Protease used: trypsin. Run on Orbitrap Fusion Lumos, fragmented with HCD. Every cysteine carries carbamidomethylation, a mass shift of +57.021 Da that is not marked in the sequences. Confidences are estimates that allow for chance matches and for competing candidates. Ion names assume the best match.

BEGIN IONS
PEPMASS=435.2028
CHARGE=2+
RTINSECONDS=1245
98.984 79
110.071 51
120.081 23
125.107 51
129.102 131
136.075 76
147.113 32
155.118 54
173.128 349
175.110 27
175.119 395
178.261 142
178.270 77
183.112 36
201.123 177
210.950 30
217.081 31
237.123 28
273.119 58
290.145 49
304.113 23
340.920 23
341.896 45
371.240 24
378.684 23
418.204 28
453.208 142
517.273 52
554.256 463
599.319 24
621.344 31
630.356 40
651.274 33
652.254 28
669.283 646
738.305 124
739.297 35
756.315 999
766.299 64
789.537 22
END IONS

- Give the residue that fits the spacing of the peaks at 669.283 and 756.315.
  The gap comes to 87.032. The residue that fits is serine (S), residue mass 87.032.

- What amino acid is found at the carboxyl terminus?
  That is arginine (R).

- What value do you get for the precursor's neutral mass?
  The neutral mass is 868.391 Da, from (m/z − 1.00728) × 2.

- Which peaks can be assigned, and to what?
  - y_1 +R, 175.119
- y_2 +D, 290.145
- y_3 +Y, 453.208
- y_4 +T, 554.256
- y_5 +D, 669.283
- y_6 +S, 756.315
- b_2 +LS, 201.123
- y_2-NH3, 273.119
- y_5-H2O, 651.274
- y_5-NH3, 652.254
- y_6-H2O, 738.305
- b_2-H2O, 183.112
- a_2, 173.128
- DT internal, 217.081
- SDT internal, 304.113
- imm(Y), 136.075

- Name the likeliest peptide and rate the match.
  LSDTYDR, secure, 99%

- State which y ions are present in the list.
  y1, y2, y3, y4, y5 and y6.

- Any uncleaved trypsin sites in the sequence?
  It has none.